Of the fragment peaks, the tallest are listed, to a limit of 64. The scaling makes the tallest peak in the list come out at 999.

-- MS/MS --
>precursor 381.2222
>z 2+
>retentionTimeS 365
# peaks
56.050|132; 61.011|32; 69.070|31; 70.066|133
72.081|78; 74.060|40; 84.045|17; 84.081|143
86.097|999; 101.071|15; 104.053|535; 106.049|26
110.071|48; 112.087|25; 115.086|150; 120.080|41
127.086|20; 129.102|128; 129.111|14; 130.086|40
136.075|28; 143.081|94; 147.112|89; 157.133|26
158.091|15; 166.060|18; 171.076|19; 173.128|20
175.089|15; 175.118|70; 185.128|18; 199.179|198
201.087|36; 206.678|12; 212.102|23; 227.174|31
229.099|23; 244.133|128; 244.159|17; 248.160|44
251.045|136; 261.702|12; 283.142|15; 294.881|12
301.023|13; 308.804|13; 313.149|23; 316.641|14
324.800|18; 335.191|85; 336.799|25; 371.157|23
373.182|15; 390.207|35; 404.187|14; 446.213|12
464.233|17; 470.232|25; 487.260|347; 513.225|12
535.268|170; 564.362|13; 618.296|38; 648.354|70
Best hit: ILAESTK, 99%
Elemental formula: C33H60N8O12; Bonds covered: 6 of 6; From protein: Biotin carboxyl carrier protein of acetyl-CoA carboxylase (accB, A0A0K2GC14); Location: 166-172; Neutral mass: 760.430 Da
What each peak is:
ion	m/z
y1	147.112
y2	248.160
y3	335.191
y4	464.233
y5	535.268
y6	648.354
b2	227.174
y1-H2O	129.102
y1-NH3	130.086
a2	199.179
imm(T)	74.060
imm(E-H2O)	84.045
imm(K-NH3)	84.081
imm(L/I)	86.097

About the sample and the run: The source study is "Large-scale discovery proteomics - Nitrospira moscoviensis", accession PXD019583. Organism of origin: Nitrospira moscoviensis. Conditions of this sample: run type: fraction series; strain: M-1; genome: NZ_CP011801.1; material: cells; medium: NOB mineral salts medium with nitrite; setting: membrane bioreactor, steady state; extract: soluble protein fraction, high pH reversed-phase fractionated; fraction: high pH fraction 2. Proteolytic enzyme: trypsin. Measured on Q Exactive.